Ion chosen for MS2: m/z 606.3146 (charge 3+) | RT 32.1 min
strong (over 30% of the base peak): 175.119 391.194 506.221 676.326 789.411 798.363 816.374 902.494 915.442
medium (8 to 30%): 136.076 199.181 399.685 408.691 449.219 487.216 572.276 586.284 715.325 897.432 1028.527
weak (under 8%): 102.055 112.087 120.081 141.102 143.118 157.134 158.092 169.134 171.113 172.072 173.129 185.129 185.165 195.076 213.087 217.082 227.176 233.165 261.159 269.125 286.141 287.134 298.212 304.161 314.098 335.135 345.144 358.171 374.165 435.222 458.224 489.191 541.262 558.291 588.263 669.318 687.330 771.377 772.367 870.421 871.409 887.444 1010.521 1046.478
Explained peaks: 175.119 [y1]; 304.161 [y2]; 391.194 [y3]; 506.221 [y4]; 676.326 [y6]; 789.411 [y7]; 902.494 [y8]; 358.171 [b3]; 487.216 [b4]; 586.284 [b5]; 715.325 [b6]; 816.374 [b7]; 408.691 [b7++]; 915.442 [b8]; 458.224 [b8++]; 1028.527 [b9]; 158.092 [y1-NH3]; 287.134 [y2-NH3]; 374.165 [y3-NH3]; 489.191 [y4-NH3]; 588.263 [y5-NH3]; 798.363 [b7-H2O]; 399.685 [b7-H2O++]; 897.432 [b8-H2O]; 449.219 [b8-H2O++]; 1010.521 [b9-H2O]; 558.291 [a5]; 687.330 [a6]; 887.444 [a8]; 143.118 [internal AV-CO]; 157.134 [internal LA-CO]; 171.113 [internal AV]; 185.129 [internal LA]; 199.181 [internal IL-CO]; 217.082 [internal SE]; 227.176 [internal IL]; 286.141 [internal AVD]; 298.212 [internal ILA]; 102.055 [immonium E]; 112.087 [immonium R-NH3]
Rank 1: (cam)-KGDEVETVILAVDSER
Reliability: 70%
Observed mass: 1815.922 Da

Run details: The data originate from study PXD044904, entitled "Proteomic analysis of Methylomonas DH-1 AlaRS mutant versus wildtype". The sample was prepared from Methylomonas sp. Sample details: strain: DH-1; material: cells; medium: nitrate mineral salts medium with 20% methane. Digestion: trypsin. Spectra from Q Exactive Plus, fragmentation method HCD.